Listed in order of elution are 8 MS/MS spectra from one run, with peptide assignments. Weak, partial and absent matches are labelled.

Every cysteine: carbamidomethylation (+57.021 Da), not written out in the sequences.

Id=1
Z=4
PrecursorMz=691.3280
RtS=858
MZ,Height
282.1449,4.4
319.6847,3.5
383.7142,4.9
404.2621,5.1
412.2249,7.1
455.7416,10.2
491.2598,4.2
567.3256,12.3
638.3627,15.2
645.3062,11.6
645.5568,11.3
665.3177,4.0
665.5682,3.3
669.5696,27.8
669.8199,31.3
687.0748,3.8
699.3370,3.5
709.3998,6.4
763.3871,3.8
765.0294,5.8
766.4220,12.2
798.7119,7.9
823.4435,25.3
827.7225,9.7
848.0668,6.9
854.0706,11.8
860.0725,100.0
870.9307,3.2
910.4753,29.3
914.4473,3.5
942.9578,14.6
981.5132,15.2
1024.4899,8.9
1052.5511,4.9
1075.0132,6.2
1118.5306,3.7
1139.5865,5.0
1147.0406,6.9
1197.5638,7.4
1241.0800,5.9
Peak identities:
ion	m/z
b(3)	282.1449
y(5)^2	319.6847
y(7)^2	383.7142
y(3)	404.2621
y(8)^2	412.2249
y(9)^2	455.7416
y(10)^2	491.2598
y(4)	567.3256
y(5)	638.3627
y(26)^4	645.3062
y(26)^4 iso1	645.5568
y(27)^4	669.5696
y(27)^4 iso1	669.8199
prec-17^4	687.0748
y(14)^2	699.3370
y(6)	709.3998
y(15)^2	763.3871
y(23)^3	765.0294
y(7)	766.4220
y(24)^3	798.7119
y(8)	823.4435
y(25)^3	827.7225
y(26)^3	860.0725
y(17)^2	870.9307
y(9)	910.4753
y(18)^2	914.4473
y(19)^2	942.9578
y(10)	981.5132
y(20)^2	1024.4899
y(11)	1052.5511
y(21)^2	1075.0132
y(22)^2	1118.5306
y(12)	1139.5865
y(23)^2	1147.0406
y(24)^2	1197.5638
y(25)^2	1241.0800
Peptide call: SPPSTGSTYGSSQKEESAASGGAAYTKR
ID confidence: confident
Modifications: none | Theoretical neutral mass: 2761.2791 Da

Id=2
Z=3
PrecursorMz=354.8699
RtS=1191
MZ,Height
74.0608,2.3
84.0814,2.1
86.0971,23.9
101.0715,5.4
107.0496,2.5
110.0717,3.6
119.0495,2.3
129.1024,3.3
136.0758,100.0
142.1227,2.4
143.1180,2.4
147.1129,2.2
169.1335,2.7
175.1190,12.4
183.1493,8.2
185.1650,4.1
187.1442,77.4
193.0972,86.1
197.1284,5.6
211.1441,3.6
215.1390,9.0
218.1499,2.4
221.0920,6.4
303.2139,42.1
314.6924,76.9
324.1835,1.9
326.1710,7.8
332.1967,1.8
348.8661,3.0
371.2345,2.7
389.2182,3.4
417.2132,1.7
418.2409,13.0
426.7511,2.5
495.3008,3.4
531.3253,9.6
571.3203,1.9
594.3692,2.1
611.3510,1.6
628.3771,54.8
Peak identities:
ion	m/z
imm T	74.0608
imm K-17	84.0814
imm L/I	86.0971
imm Y	136.0758
y(1)	175.1190
int IP-28	183.1493
int TI-28	187.1442
a(2)	193.0972
int TI-18	197.1284
int IP	211.1441
int TI	215.1390
b(2)	221.0920
y(2)	303.2139
y(5)^2	314.6924
int PLD	326.1710
prec-18^3	348.8661
y(6)^2	371.2345
b(4)-18	417.2132
y(3)	418.2409
y(4)	531.3253
y(5)-17	611.3510
y(5)	628.3771
Peptide call: GYTIPLDKR
ID confidence: confident
Modifications: none | Theoretical neutral mass: 1061.5869 Da

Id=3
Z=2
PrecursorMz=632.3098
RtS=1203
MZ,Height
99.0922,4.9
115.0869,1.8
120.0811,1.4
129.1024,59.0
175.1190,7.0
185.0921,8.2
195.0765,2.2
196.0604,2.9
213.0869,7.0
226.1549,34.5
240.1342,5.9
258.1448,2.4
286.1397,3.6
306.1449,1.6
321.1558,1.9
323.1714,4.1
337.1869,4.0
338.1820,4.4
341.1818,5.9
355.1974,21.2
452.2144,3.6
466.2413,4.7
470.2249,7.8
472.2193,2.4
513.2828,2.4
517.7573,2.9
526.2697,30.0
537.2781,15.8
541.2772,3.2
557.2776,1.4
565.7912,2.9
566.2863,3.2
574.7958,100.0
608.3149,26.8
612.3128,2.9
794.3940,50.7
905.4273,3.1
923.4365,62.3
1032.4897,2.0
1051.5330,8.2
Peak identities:
ion	m/z
y(1)	175.1190
a(2)	185.0921
b(2)-18	195.0765
b(2)	213.0869
int PK	226.1549
int KE-18	240.1342
int KE	258.1448
y(2)-17	321.1558
b(3)-18	323.1714
int PKE-18	337.1869
y(2)	338.1820
b(3)	341.1818
int PKE	355.1974
b(4)-18	452.2144
y(3)	466.2413
b(4)	470.2249
y(8)-17^2	517.7573
y(8)^2	526.2697
y(4)	537.2781
int PKEW	541.2772
y(9)-18^2	565.7912
y(9)-17^2	566.2863
y(9)^2	574.7958
y(5)	608.3149
int PKEWA	612.3128
y(6)	794.3940
y(7)-18	905.4273
y(7)	923.4365
y(8)	1051.5330
Peptide call: DPKEWAAQYR
ID confidence: confident
Modifications: none | Theoretical neutral mass: 1262.6044 Da

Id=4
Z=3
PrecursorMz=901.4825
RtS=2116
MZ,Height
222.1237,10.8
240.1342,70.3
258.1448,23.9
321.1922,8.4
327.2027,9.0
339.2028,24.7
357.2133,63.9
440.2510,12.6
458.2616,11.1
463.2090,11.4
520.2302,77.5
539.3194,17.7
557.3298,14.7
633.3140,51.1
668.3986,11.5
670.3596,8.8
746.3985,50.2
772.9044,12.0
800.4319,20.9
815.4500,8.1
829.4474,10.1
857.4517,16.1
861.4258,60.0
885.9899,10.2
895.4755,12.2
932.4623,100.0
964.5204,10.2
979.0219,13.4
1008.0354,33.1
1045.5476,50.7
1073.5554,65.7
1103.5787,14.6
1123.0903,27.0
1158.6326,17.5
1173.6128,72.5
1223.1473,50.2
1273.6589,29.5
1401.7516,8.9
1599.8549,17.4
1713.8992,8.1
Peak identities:
ion	m/z
b(2)-18	240.1342
b(2)	258.1448
int PTK	327.2027
b(3)-18	339.2028
b(3)	357.2133
b(4)-18	440.2510
b(4)	458.2616
y(3)	463.2090
y(4)	520.2302
b(5)-18	539.3194
b(5)	557.3298
y(5)	633.3140
int PTKDLL	668.3986
b(6)-18	670.3596
y(6)	746.3985
b(14)^2	772.9044
y(14)^2	800.4319
b(15)^2	829.4474
y(15)^2	857.4517
y(7)	861.4258
b(16)^2	885.9899
prec-18^3	895.4755
y(8)	932.4623
y(17)^2	964.5204
b(18)^2	979.0219
y(18)^2	1008.0354
y(9)	1045.5476
y(19)^2	1073.5554
b(10)	1103.5787
y(20)^2	1123.0903
y(10)	1158.6326
y(21)^2	1173.6128
y(22)^2	1223.1473
y(11)	1273.6589
y(12)	1401.7516
y(14)	1599.8549
y(15)	1713.8992
Peptide call: EKVTVMSTINPTKDLLADLIGCQR
ID confidence: confident
Modifications: only the fixed ones | Theoretical neutral mass: 2701.4143 Da

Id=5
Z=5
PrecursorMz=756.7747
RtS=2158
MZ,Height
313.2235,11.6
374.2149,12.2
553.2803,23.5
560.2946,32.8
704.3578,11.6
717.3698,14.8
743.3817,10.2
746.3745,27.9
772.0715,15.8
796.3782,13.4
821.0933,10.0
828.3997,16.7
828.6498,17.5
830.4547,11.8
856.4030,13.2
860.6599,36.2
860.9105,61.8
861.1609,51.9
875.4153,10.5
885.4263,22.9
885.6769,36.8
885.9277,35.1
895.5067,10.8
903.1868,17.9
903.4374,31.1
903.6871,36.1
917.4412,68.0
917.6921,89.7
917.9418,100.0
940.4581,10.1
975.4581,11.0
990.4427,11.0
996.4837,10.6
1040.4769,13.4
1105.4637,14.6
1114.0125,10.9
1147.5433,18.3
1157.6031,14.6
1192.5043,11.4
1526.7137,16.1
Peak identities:
ion	m/z
y(6)	704.3578
y(13)^2	796.3782
y(15)^2	917.4412
y(15)^2 iso1	917.9418
y(8)-17	975.4581
y(17)^2	1040.4769
y(18)^2	1114.0125
Peptide call: IGAVEEELNRVTELFMDNKNELDQCKSDLQNK
ID confidence: possible

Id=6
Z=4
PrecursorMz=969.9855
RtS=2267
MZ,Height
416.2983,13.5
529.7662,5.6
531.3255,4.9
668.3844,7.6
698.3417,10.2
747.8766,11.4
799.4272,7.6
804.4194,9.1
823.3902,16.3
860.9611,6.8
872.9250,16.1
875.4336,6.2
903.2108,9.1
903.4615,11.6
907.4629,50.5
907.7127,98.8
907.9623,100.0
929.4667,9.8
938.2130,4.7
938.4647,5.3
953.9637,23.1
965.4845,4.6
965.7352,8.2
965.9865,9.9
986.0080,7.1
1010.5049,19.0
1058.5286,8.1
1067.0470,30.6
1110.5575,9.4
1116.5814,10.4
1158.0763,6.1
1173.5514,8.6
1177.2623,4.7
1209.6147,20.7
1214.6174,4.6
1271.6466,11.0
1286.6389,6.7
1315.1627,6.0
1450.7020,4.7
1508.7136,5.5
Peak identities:
ion	m/z
y(3)	416.2983
y(8)^2	529.7662
y(4)	531.3255
y(5)	668.3844
y(6)	799.4272
b(15)^2	823.3902
b(16)^2	872.9250
y(32)^4	907.4629
y(32)^4 iso1	907.7127
y(32)^4 iso2	907.9623
b(17)^2	929.4667
y(16)^2	953.9637
prec-18^4	965.4845
prec-17^4	965.7352
prec-17^4 iso1	965.9865
b(18)^2	986.0080
y(17)^2	1010.5049
y(8)	1058.5286
y(18)^2	1067.0470
y(29)^3	1110.5575
y(19)^2	1116.5814
b(22)^2	1158.0763
y(9)	1173.5514
y(31)^3	1177.2623
y(32)^3	1209.6147
b(23)^2	1214.6174
y(10)	1286.6389
y(25)^2	1450.7020
b(14)	1508.7136
Peptide call: SYPSLTTKVEESGEHVILGTGELYLDCVMHDLRK
ID confidence: confident
Modifications: only the fixed ones | Theoretical neutral mass: 3875.9074 Da

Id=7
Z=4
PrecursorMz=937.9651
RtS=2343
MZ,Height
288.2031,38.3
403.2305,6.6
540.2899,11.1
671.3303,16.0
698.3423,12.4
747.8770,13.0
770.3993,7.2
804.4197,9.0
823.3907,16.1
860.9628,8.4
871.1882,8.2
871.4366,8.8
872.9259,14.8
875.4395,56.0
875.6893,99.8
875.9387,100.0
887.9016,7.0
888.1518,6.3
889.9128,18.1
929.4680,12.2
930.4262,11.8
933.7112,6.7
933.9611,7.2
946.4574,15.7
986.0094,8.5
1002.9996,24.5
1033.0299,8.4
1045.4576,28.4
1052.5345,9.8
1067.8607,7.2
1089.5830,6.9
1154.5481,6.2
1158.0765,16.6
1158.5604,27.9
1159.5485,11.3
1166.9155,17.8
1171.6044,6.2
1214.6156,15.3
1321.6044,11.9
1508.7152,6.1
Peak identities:
ion	m/z
y(2)	288.2031
y(3)	403.2305
y(4)	540.2899
y(5)	671.3303
y(6)	770.3993
b(15)^2	823.3907
b(16)^2	872.9259
y(31)^4	875.4395
y(31)^4 iso1	875.6893
y(31)^4 iso2	875.9387
y(15)^2	889.9128
b(17)^2	929.4680
y(7)	930.4262
prec-17^4	933.7112
prec-17^4 iso1	933.9611
y(16)^2	946.4574
b(18)^2	986.0094
y(17)^2	1002.9996
y(8)	1045.4576
y(18)^2	1052.5345
y(28)^3	1067.8607
b(31)^3	1154.5481
b(22)^2	1158.0765
y(31)^3	1166.9155
b(23)^2	1214.6156
y(10)	1321.6044
b(14)	1508.7152
Peptide call: SYPSLTTKVEESGEHVILGTGELYLDCVMHDLR
ID confidence: confident
Modifications: only the fixed ones | Theoretical neutral mass: 3747.8124 Da

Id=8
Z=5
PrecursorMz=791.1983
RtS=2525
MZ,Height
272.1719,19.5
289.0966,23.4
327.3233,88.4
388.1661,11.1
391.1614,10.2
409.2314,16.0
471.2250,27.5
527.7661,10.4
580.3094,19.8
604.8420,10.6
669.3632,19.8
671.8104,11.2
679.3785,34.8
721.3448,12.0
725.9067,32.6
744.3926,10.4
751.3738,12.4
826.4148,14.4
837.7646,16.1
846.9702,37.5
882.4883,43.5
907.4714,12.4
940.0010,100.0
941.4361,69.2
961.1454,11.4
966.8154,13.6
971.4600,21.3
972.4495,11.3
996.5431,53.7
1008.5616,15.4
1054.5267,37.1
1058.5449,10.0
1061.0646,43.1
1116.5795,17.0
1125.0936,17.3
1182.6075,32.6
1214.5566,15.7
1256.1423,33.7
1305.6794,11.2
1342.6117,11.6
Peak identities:
ion	m/z
y(2)	272.1719
int CQ	289.0966
int CQV	388.1661
int FDQ	391.1614
y(3)	409.2314
b(8)^2	471.2250
b(9)^2	527.7661
b(5)	580.3094
y(10)^2	604.8420
y(11)^2	669.3632
b(11)^2	671.8104
b(6)	679.3785
b(12)^2	721.3448
y(12)^2	725.9067
b(7)	826.4148
y(21)^3	837.7646
y(14)^2	846.9702
y(15)^2	882.4883
y(16)^2	940.0010
b(8)	941.4361
y(24)^3	966.8154
y(17)^2	996.5431
y(8)	1008.5616
b(9)	1054.5267
y(18)^2	1061.0646
y(19)-17^2	1116.5795
y(19)^2	1125.0936
y(20)^2	1182.6075
b(10)	1214.5566
y(21)^2	1256.1423
y(22)^2	1305.6794
b(11)	1342.6117
Peptide call: IHESIVM[Oxidation]DLCQVFDQELDALEIETVQKETIHPR
ID confidence: confident
Modifications: oxidation on M7 | Theoretical neutral mass: 3950.9394 Da

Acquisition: The sample was obtained from Homo sapiens. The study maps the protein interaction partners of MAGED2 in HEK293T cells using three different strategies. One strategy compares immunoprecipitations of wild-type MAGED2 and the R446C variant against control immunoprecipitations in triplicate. Sample details: strain: HEK293T; material: cells; treatment: MAGED2 wild type bait; genotype: MAGED2 wild type. Protease: trypsin. The fragmentation method was HCD.